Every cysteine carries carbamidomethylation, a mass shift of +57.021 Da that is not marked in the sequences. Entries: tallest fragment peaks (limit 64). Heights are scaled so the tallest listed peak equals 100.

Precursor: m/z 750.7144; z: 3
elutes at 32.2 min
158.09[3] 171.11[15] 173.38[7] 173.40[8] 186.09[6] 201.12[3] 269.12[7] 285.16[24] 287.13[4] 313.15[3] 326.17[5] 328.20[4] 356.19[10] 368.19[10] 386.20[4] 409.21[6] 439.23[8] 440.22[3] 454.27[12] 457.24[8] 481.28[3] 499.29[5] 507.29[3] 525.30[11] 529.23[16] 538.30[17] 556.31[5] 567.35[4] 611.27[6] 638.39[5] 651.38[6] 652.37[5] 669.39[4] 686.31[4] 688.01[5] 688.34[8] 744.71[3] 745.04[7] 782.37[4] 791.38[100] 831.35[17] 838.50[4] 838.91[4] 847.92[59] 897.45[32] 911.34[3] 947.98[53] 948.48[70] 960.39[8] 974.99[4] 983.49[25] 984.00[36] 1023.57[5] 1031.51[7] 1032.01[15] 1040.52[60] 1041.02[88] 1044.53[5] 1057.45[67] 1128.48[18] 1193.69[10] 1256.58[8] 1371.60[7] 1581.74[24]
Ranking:
1. AVNATVLPLDKAPEGYSDFDK - 0.99
Modifications: none
Chemical formula: C101H156N24O34
Monoisotopic mass: 2249.1216 Da
Precursor mass error: -0.1 ppm
Matched intensity: 91%
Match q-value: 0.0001
Protein's organism: Ferrimicrobium acidiphilum
Precursor neutral mass: 2249.121 Da
Order not shown by the fragments: A1-V2, P8-L9, G15-Y16, S17-D18, F19-K21
Ion assignments:
  158.09 int. NA-28
  171.11 b(2)
  186.09 int. NA
  201.12 int. TV
  269.12 int. NAT-18
  285.16 b(3)
  287.13 int. NAT
  326.17 int. PLD
  328.20 a(4)
  356.19 b(4)
  386.20 int. VNAT
  409.21 y(3)
  439.23 b(5)-18
  454.27 int. PLDK
  457.24 b(5)
  525.30 int. PLDKA
  529.23 y(9)^2
  538.30 b(6)-18
  556.31 b(6)
  611.27 y(5)
  651.38 b(7)-18
  669.39 b(7)
  686.31 y(12)^2
  744.71 p-18^3
  745.04 p-17^3
  782.37 y(14)-18^2
  791.38 y(14)^2
  831.35 y(7)
  838.91 y(15)-18^2
  847.92 y(15)^2
  897.45 y(16)^2
  947.98 y(17)^2
  948.48 y(17)^2 M+1
  960.39 y(8)
  983.49 y(18)^2
  984.00 y(18)^2 M+1
  1031.51 y(19)-18^2
  1032.01 y(19)-17^2
  1040.52 y(19)^2
  1041.02 y(19)^2 M+1
  1057.45 y(9)
  1128.48 y(10)
  1193.69 b(12)
  1256.58 y(11)
  1371.60 y(12)
  1581.74 y(14)

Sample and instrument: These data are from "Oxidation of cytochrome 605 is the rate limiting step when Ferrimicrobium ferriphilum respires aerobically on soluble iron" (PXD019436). The sample derives from Ferrimicrobium acidiphilum DSM 19497. The digestion used trypsin. Recorded with HCD fragmentation (instrument: Orbitrap Fusion).